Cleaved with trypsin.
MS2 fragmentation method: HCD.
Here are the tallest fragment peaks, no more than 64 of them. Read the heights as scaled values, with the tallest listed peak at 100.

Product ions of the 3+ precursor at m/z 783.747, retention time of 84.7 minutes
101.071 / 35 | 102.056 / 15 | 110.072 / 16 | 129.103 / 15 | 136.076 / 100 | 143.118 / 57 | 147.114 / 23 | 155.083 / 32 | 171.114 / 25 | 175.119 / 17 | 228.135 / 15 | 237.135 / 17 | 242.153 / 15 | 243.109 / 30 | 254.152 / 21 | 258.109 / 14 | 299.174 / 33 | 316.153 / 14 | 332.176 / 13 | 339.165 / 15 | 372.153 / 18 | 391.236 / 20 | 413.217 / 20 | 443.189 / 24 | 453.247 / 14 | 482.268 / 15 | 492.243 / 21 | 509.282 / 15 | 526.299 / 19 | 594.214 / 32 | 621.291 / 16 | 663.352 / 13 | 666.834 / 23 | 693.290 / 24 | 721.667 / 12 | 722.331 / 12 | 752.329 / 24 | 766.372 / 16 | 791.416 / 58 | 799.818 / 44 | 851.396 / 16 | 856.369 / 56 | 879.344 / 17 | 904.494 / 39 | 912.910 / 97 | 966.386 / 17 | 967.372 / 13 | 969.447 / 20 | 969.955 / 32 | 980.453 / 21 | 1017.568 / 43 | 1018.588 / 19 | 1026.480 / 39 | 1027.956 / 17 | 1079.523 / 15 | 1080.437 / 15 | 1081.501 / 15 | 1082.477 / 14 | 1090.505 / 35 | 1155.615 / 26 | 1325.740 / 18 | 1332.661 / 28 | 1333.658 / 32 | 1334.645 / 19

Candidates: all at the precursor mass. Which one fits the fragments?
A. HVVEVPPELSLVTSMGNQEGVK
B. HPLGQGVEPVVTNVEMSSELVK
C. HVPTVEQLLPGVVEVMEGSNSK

C. Matched b and y ions per candidate: 2 for A, 1 for B and 16 for C.

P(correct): 0.99
Assignments: [(791.42, "b7"), (1017.57, "b9"), (904.49, "b8"), (101.07, "Q immonium"), (1333.66, "y13 13C"), (1332.66, "y13"), (752.33, "y7"), (666.83, "y13^2"), (147.11, "y1"), (254.15, "internal-PGV"), (492.24, "y5"), (980.45, "y9"), (237.14, "b2"), (851.40, "y8"), (621.29, "y6"), (110.07, "H immonium"), (129.10, "y1-H2O"), (102.06, "E immonium"), (1079.52, "y10"), (509.28, "b9^2"), (663.35, "b6"), (332.18, "b6^2")]